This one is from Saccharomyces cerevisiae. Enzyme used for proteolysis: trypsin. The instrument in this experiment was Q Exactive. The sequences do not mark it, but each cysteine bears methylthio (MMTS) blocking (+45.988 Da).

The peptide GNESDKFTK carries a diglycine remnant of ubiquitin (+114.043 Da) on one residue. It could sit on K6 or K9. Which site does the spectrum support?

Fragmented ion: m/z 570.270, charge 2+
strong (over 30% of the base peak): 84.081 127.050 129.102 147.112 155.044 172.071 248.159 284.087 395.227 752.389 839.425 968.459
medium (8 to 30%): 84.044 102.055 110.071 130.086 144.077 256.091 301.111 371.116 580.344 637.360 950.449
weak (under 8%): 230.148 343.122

The modification lies on K6, hence GNESDK(gg)FTK. K6, not K9, is consistent with y1 at 147.112, y2 at 248.159 and y3 at 395.227.

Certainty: probable
Annotated peaks: 84.044 = imm E-H2O, 84.081 = imm K-NH3, 102.055 = imm E, 129.102 = y1-H2O, 130.086 = y1-NH3, 144.077 = a2, 147.112 = y1, 155.044 = b2-NH3, 172.071 = b2, 230.148 = y2-H2O, 248.159 = y2, 284.087 = b3-NH3, 301.111 = b3, 371.116 = b4-NH3, 395.227 = y3, 637.360 = y4, 752.389 = y5, 839.425 = y6, 950.449 = y7-H2O, 968.459 = y7